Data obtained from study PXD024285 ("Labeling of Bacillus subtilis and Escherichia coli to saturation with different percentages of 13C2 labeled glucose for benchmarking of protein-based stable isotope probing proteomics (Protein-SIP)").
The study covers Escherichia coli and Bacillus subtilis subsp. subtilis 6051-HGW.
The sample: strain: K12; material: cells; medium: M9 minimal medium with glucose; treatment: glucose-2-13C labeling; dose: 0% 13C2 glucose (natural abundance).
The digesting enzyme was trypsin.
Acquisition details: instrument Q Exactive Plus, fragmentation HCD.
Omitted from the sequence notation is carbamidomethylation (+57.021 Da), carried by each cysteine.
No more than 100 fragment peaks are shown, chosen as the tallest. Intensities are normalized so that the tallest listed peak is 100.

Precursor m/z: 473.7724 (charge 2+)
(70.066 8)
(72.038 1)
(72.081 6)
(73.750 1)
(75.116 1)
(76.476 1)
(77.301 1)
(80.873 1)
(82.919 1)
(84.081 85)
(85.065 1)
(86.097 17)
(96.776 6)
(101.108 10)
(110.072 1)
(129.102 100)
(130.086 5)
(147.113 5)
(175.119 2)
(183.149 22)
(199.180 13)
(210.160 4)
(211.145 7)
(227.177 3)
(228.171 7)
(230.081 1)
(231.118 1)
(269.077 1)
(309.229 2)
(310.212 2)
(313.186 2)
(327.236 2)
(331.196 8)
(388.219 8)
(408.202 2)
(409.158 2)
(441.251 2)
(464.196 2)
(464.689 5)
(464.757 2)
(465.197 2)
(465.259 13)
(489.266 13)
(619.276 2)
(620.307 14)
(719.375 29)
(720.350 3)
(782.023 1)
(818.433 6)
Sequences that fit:
* KVVMTGPSK (confident)
Precursor error: -1.6 ppm
Protein: Glyceraldehyde-3-phosphate dehydrogenase A (gapA, P0A9B4)
Organism: Escherichia coli
Residues whose order the peaks leave open: K1-V2, P7-S8
Peak identities: 70.066 (imm(P)) | 72.081 (imm(V)) | 84.081 (imm(K-NH3)) | 101.108 (a1) | 129.102 (y1-H2O) | 130.086 (y1-NH3) | 147.113 (y1) | 210.160 (b2-H2O) | 211.145 (b2-NH3) | 228.171 (b2) | 309.229 (b3-H2O) | 310.212 (b3-NH3) | 313.186 (y3-H2O) | 327.236 (b3) | 331.196 (y3) | 388.219 (y4) | 441.251 (b4-NH3) | 465.259 (precursor-NH3^2+) | 489.266 (y5) | 620.307 (y6) | 719.375 (y7)